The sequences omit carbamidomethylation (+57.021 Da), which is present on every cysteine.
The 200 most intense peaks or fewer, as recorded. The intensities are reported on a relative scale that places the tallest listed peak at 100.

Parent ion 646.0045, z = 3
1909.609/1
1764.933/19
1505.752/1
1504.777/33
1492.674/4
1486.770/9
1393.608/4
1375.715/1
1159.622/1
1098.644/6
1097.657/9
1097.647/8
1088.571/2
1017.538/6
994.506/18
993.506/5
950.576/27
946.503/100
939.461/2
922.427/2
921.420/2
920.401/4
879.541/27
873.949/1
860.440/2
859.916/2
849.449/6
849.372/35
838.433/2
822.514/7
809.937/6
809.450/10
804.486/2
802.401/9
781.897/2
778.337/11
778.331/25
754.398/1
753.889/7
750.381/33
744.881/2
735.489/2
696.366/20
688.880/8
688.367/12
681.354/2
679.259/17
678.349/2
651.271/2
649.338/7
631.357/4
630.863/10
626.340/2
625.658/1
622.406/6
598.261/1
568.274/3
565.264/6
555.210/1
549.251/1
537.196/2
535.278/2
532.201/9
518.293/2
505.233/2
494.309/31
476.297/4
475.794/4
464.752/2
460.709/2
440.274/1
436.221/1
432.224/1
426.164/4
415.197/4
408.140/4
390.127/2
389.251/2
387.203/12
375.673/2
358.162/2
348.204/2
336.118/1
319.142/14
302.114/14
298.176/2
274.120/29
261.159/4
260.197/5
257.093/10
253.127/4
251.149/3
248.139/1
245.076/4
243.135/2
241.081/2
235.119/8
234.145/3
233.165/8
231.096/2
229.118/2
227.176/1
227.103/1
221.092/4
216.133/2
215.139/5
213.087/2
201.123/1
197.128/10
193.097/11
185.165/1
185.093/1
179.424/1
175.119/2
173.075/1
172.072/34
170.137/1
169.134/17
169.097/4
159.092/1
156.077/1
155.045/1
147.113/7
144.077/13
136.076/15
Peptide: (+43.01)-QFLEDYFAGSLKPHIK
Conf.: 90%
Modified residues: carbamylation on the N-terminus; Molecular formula: C91H134N22O25; Monoisotopic mass: 1934.9890 Da; Error: +1.4 ppm; Share of listed intensity explained: 36%; Bond coverage: 14 of 15; Taxon: Nematostella vectensis
Annotated peaks: {"147.113": "y1", "260.197": "y2", "494.309": "y4", "622.406": "y5", "735.489": "y6", "822.514": "y7", "879.541": "y8", "440.274": "y8++", "950.576": "y9", "475.794": "y9++", "1097.647": "y10", "630.863": "y11++", "688.367": "y12++", "1504.777": "y13", "1764.933": "y15", "172.072": "b1", "319.142": "b2", "432.224": "b3", "476.297": "y4-H2O", "1486.770": "y13-H2O", "302.114": "b2-NH3", "415.197": "b3-NH3", "144.077": "a1", "348.204": "internal PHI", "358.162": "internal LED", "390.127": "internal EDY-H2O", "408.140": "internal EDY", "426.164": "internal DYF", "505.233": "internal FLED", "555.210": "internal EDYF", "136.076": "imm Y", "173.075": "b1 13C", "1098.644": "y10 13C"}

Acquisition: Source species: Nematostella vectensis. The digesting enzyme was trypsin. Acquired on Q Exactive. The software merged each recognised isotope cluster into one peak at charge 1.